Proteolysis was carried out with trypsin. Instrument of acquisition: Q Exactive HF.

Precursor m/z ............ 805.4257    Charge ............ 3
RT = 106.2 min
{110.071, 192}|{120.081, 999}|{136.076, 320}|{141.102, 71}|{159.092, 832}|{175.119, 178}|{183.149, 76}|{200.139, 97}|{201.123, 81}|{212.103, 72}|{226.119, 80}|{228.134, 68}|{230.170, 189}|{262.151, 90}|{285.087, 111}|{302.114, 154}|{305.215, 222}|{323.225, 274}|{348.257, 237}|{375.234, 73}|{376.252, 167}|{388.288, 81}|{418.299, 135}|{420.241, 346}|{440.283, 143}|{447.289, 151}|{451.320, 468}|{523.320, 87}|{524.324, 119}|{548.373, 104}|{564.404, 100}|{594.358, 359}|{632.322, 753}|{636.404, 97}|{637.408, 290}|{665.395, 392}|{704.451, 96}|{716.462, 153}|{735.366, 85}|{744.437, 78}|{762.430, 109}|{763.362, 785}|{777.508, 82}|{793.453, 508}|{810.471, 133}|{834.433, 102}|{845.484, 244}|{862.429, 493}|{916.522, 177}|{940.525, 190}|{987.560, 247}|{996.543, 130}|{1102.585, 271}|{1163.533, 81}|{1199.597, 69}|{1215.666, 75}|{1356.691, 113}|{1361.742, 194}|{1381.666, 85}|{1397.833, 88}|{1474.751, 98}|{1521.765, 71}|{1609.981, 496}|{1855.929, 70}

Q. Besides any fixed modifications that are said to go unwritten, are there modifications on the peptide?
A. Yes. Reportable: a TMTpro tag on the N-terminus.

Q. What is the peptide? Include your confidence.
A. (tmtpro)-AAFAQFGSDLDAATQQLLSR
Posterior probability: 99%
Not ruled out: -

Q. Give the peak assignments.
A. {"120.081": "imm(F)", "175.119": "y1", "262.151": "y2", "305.215": "intact tag", "348.257": "a1", "375.234": "y3", "376.252": "b1", "447.289": "b2", "594.358": "b3", "665.395": "b4", "744.437": "y6", "793.453": "b5", "845.484": "y7", "916.522": "y8", "940.525": "b6", "987.560": "y9", "1102.585": "y10", "1199.597": "b9", "1215.666": "y11", "1474.751": "y14"}